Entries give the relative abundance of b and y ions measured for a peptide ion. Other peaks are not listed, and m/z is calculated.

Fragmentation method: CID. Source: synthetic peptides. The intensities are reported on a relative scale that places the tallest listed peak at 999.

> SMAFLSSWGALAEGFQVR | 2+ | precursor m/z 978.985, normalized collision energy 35
290.117 40 b3
402.246 170 y3
437.185 60 b4
524.283 50 y10²⁺
549.314 170 y4
550.269 90 b5
606.336 689 y5
617.322 60 y11²⁺
637.301 50 b6
660.838 50 y12²⁺
724.333 80 b7
735.378 679 y6
806.416 939 y7
834.431 100 y15²⁺
869.949 30 y16²⁺
910.413 190 b8
919.500 350 y8
935.469 40 y17²⁺
967.434 70 b9
990.537 250 y9
1038.471 100 b10
1047.558 999 y10
1151.555 240 b11
1222.593 190 b12
1233.637 400 y11
1320.670 220 y12
1351.635 210 b13
1407.702 370 y13
1408.657 230 b14
1520.786 110 y14
1555.725 90 b15
1667.854 30 y15
1683.784 60 b16
1782.852 120 b17

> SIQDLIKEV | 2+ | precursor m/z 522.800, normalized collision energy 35
201.123 150 b2
247.129 240 y2
329.182 110 b3
375.224 779 y3
399.740 40 b7²⁺
422.742 609 y7²⁺
444.209 100 b4
464.261 959 b8²⁺
479.284 30 y8²⁺
488.308 370 y4
557.293 280 b5
601.392 90 y5
670.377 999 b6
716.419 300 y6
798.472 310 b7
844.477 440 y7
927.515 889 b8

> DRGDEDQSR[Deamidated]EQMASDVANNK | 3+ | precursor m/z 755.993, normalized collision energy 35
261.156 10 y2
272.135 30 b2
273.156 10 y5²⁺
287.117 10 b5²⁺
375.199 40 y3
444.184 50 b4
446.236 100 y4
452.176 10 b8²⁺
539.253 70 y10²⁺
545.304 80 y5
573.226 20 b5
595.239 20 b10²⁺
603.775 40 y11²⁺
659.269 100 b11²⁺
660.331 40 y6
682.317 110 y12²⁺
688.253 100 b6
724.789 330 b12²⁺
725.833 70 y13²⁺
747.363 999 y7
760.308 50 b13²⁺
789.862 110 y14²⁺
803.824 60 b14²⁺
818.400 180 y8
847.376 110 y15²⁺
861.337 210 b15²⁺
903.344 30 b8
910.871 170 b16²⁺
911.897 90 y16²⁺
946.390 190 b17²⁺
949.441 170 y9
969.411 60 y17²⁺
997.921 669 y18²⁺
1003.411 200 b18²⁺
1060.429 40 b9
1075.972 20 y19²⁺
1077.499 30 y10
1189.472 10 b10
1206.542 30 y11
1317.530 30 b11
1363.627 20 y12

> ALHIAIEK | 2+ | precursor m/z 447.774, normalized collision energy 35
147.113 30 y1
185.128 20 b2
276.155 20 y2
322.187 130 b3
355.713 999 y6²⁺
389.239 20 y3
412.255 90 y7²⁺
435.271 50 b4
460.277 90 y4
506.309 30 b5
573.361 210 y5
619.393 30 b6
710.420 150 y6
748.435 50 b7

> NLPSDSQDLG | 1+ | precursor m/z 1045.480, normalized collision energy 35
614.278 20 b6
742.337 50 b7
818.353 999 y8
857.364 90 b8
931.437 40 y9
970.448 490 b9

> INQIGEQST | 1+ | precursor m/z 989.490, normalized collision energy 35
335.156 10 y3
356.193 120 b3
464.199 30 y4
469.277 210 b4
521.220 100 y5
526.298 50 b5
634.304 400 y6
655.341 300 b6
762.363 390 y7
783.400 999 b7
870.432 969 b8
876.406 50 y8

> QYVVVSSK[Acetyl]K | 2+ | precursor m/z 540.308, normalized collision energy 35
292.129 100 b2
317.218 270 y2
391.198 140 b3
394.747 120 y7²⁺
404.250 120 y3
467.256 60 b8²⁺
476.279 90 y8²⁺
490.266 50 b4
491.282 999 y4
589.334 30 b5
590.351 739 y5
689.419 370 y6
763.398 120 b7
788.488 290 y7
933.504 160 b8
951.551 30 y8

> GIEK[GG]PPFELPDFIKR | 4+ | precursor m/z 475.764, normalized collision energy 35
171.113 60 b2
282.187 20 y4²⁺
300.155 10 b3
320.177 20 b5²⁺
368.703 10 b6²⁺
388.227 30 y6²⁺
388.885 20 y9³⁺
416.298 10 y3
421.236 40 y10³⁺
442.237 30 b7²⁺
444.769 40 y7²⁺
453.587 330 y11³⁺
506.759 70 b8²⁺
509.290 120 y8²⁺
534.300 210 y12³⁺
542.293 60 b4
563.366 20 y4
577.314 999 y13³⁺
582.824 40 y9²⁺
631.351 60 y10²⁺
679.877 80 y11²⁺

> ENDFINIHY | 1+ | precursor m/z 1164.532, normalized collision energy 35
432.224 40 y3
506.188 30 b4
546.267 210 y4
619.272 50 b5
659.351 90 y5
733.315 110 b6
806.420 400 y6
846.399 280 b7
921.446 110 y7
983.458 999 b8
1035.489 110 y8

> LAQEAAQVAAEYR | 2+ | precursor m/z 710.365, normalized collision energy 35
313.187 50 b3
338.182 420 y2
442.230 80 b4
467.225 380 y3
513.267 180 b5
538.262 729 y4
554.275 10 y10²⁺
584.304 200 b6
609.299 999 y5
618.304 330 y11²⁺
653.823 50 y12²⁺
811.431 470 b8
836.426 480 y7
882.468 569 b9
907.463 609 y8
953.505 320 b10
978.500 300 y9
1082.548 320 b11
1107.543 210 y10
1235.601 20 y11
1245.611 160 b12

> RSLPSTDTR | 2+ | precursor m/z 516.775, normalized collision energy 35
175.119 30 y1
276.167 779 y2
357.224 20 b3
642.357 10 b6
676.326 30 y6
757.384 999 b7
858.432 30 b8
876.442 40 y8

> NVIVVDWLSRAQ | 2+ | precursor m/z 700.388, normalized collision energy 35
214.119 20 b2
218.114 180 y2
327.203 110 b3
374.215 270 y3
426.271 90 b4
461.247 320 y4
487.756 20 y8²⁺
525.340 80 b5
574.331 110 y5
591.835 210 b10²⁺
593.833 90 y10²⁺
627.354 140 b11²⁺
640.366 60 b6
643.367 20 y11²⁺
760.410 80 y6
826.446 70 b7
875.437 180 y7
939.530 280 b8
974.505 180 y8
1026.562 230 b9
1073.574 140 y9
1182.663 999 b10
1186.658 90 y10
1253.700 649 b11

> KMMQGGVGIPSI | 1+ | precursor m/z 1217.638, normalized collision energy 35
633.285 20 b6
732.353 90 b7
789.375 40 b8
902.459 999 b9
999.511 20 b10
1086.543 50 b11